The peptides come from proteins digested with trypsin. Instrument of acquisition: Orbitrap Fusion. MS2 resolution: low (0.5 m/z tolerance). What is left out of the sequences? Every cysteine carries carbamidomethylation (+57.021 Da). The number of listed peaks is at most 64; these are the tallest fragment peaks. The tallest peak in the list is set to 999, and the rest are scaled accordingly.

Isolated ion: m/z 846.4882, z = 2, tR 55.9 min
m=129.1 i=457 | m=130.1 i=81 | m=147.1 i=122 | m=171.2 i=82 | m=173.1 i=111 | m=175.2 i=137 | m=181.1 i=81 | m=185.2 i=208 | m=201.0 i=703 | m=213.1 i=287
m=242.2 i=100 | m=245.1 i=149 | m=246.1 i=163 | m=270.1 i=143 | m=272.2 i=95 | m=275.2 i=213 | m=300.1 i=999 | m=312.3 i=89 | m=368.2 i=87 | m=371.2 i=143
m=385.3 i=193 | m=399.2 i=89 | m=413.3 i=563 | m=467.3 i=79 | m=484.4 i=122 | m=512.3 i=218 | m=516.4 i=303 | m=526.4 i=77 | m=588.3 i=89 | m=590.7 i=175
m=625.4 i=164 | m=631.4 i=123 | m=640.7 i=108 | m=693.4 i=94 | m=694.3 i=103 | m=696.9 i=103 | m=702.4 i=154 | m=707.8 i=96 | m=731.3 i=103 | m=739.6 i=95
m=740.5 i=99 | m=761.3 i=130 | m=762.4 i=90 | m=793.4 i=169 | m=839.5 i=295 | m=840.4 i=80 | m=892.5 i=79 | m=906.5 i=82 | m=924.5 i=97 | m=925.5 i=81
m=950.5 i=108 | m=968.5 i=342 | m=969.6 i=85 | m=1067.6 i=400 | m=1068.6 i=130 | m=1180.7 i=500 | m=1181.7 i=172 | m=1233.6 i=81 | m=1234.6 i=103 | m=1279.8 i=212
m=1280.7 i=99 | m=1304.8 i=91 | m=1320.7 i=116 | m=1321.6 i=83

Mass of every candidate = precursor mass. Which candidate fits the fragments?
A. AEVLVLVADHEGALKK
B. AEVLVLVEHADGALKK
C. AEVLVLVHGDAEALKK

Choose B, AEVLVLVEHADGALKK.

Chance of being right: 99%
Marked peaks:
300.1	b3
201.0	b2
413.3	b4
1180.7	y11
129.1	y1-H2O
1067.6	y10
968.5	y9
516.4	y5
839.5	y8
512.3	b5
275.2	y2
1279.8	y12
385.3	a4
1181.7	y11 isotope
625.4	b6
702.4	y7
1068.6	y10 isotope
631.4	y6
147.1	y1
484.4	a5
173.1	a2
950.5	y9-H2O
696.9	y13^2+
1280.7	y12 isotope
272.2	a3
1304.8	b13
969.6	y9 isotope
1233.6	b12
840.4	y8 isotope